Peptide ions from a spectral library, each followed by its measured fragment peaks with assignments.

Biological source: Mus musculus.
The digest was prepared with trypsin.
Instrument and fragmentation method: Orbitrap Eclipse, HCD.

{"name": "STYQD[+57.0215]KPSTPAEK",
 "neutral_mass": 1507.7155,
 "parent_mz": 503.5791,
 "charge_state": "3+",
 "peak_mz": [98.060, 99.055, 101.071, 102.055, 110.071, 116.070, 117.065, 129.102, 130.086, 136.075, 141.102, 143.081, 143.118, 147.112, 155.081, 157.097, 159.076, 161.092, 169.097, 171.076, 173.092, 175.119, 181.097, 181.660, 183.076, 184.071, 185.092, 189.087, 200.103, 201.087, 204.134, 218.113, 222.626, 226.118, 228.098, 237.123, 240.134, 244.093, 244.129, 246.108, 247.107, 251.137, 258.145, 268.129, 275.103, 276.156, 292.129, 298.139, 301.150, 315.166, 333.177, 334.140, 337.151, 347.193, 354.177, 355.163, 365.193, 404.213, 407.155, 429.239, 444.246, 472.565, 476.565, 482.567, 497.577, 497.910, 501.267, 507.259, 515.263, 524.254, 525.917, 535.252, 541.777, 542.271, 545.290, 550.781, 559.278, 570.287, 570.783, 579.289, 581.768, 583.271, 590.300, 604.300, 614.798, 623.311, 626.357, 632.317, 639.287, 643.313, 660.826, 682.839, 687.831, 711.355, 729.377, 770.376, 786.398, 857.472, 972.496, 1029.519],
 "I": [7, 7, 8, 8, 7, 31, 23, 85, 15, 86, 6, 29, 7, 27, 17, 7, 8, 30, 8, 6, 25, 12, 24, 7, 6, 9, 7, 27, 14, 29, 9, 9, 9, 18, 14, 19, 13, 7, 15, 9, 8, 19, 13, 7, 12, 10, 34, 12, 6, 8, 6, 8, 8, 6, 10, 9, 24, 7, 16, 9, 55, 10, 6, 10, 8, 9, 40, 6, 13, 6, 6, 6, 22, 31, 10, 14, 7, 26, 40, 14, 6, 7, 6, 7, 8, 11, 9, 80, 10, 9, 51, 15, 8, 13, 100, 6, 38, 13, 19, 13],
 "label": ["", "", "imm(Q)", "imm(E)", "", "", "", "y1-H2O", "y1-NH3", "imm(Y)", "PA-CO internal", "", "", "y1", "", "PS-CO internal", "", "a2", "PA internal", "b2-H2O", "AE-CO internal", "", "", "", "AE-H2O internal", "", "PS internal", "b2", "", "AE internal", "", "", "y4++", "", "", "", "", "", "", "", "", "", "y2-H2O", "", "", "y2", "YQ internal", "PAE internal", "D[+57.0215]K internal", "", "", "b3-H2O", "", "y3", "", "", "y7++", "", "", "y8++", "y4", "", "", "", "precursor-H2O+++", "precursor-NH3+++", "", "", "y9++", "", "", "", "", "", "y5", "", "", "y10-H2O++", "y10-NH3++", "y10++", "b10++", "PSTPAE internal", "", "", "", "", "", "y6", "", "", "y11++", "", "", "y12++", "y7", "", "", "y8", "", "y9"]}
Estimated confidence: very likely

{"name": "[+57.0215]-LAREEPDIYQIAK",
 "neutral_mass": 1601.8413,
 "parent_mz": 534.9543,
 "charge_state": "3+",
 "peak_mz": [98.096, 101.071, 110.071, 120.081, 129.102, 130.086, 136.075, 143.118, 147.113, 154.050, 159.077, 167.093, 169.133, 171.113, 173.129, 175.119, 176.020, 178.053, 181.097, 181.663, 185.092, 187.144, 191.085, 197.128, 200.140, 201.124, 210.025, 213.087, 213.123, 214.155, 218.150, 235.076, 244.063, 244.166, 246.181, 258.145, 292.129, 301.187, 306.161, 314.675, 326.171, 328.672, 331.234, 405.214, 427.179, 429.285, 434.713, 441.282, 442.267, 458.233, 459.291, 471.267, 474.267, 476.252, 482.287, 486.231, 500.267, 514.948, 525.788, 557.370, 598.336, 598.840, 599.339, 611.316, 614.305, 622.357, 626.850, 627.348, 627.851, 640.862, 656.337, 661.358, 672.859, 681.351, 681.863, 697.370, 698.318, 703.399, 707.863, 708.370, 713.382, 716.361, 716.876, 735.438, 764.386, 769.495, 796.430, 806.370, 811.425, 823.397, 850.460, 868.417, 884.515, 885.524, 947.516, 981.502, 1099.615, 1102.522, 1197.665, 1254.665],
 "I": [6, 5, 5, 15, 43, 12, 33, 100, 20, 9, 5, 4, 4, 4, 4, 8, 12, 13, 5, 4, 4, 4, 6, 6, 5, 7, 31, 20, 4, 7, 15, 5, 4, 9, 6, 6, 19, 12, 4, 4, 4, 10, 12, 9, 4, 4, 7, 5, 9, 4, 7, 5, 11, 5, 5, 8, 4, 7, 4, 5, 6, 11, 17, 11, 6, 46, 9, 15, 24, 4, 33, 4, 5, 5, 6, 4, 11, 7, 5, 9, 4, 9, 36, 18, 4, 5, 5, 4, 6, 11, 20, 55, 5, 6, 5, 12, 4, 5, 6, 4],
 "label": ["", "imm(Q)", "", "", "y1-H2O", "y1-NH3", "imm(Y)", "a1", "y1", "", "", "", "", "b1", "", "", "", "", "", "", "PD-CO internal", "", "", "", "y2-H2O", "y2-NH3", "", "PD internal", "", "a2", "y2", "", "", "", "", "", "YQ internal", "", "", "", "PDI internal", "b5++", "y3", "IYQ internal", "", "", "b7++", "y4-H2O", "y4-NH3", "", "y4", "", "y8++", "YQIA internal", "", "AREE internal", "", "", "", "", "", "", "", "", "", "y5", "", "", "", "", "b5", "", "", "y11++", "", "", "", "", "y12-H2O++", "y12-NH3++", "", "", "y12++", "y6", "", "", "", "", "", "", "y7", "b7", "", "", "y8", "b8", "", "", "", ""]}
Estimated confidence: very likely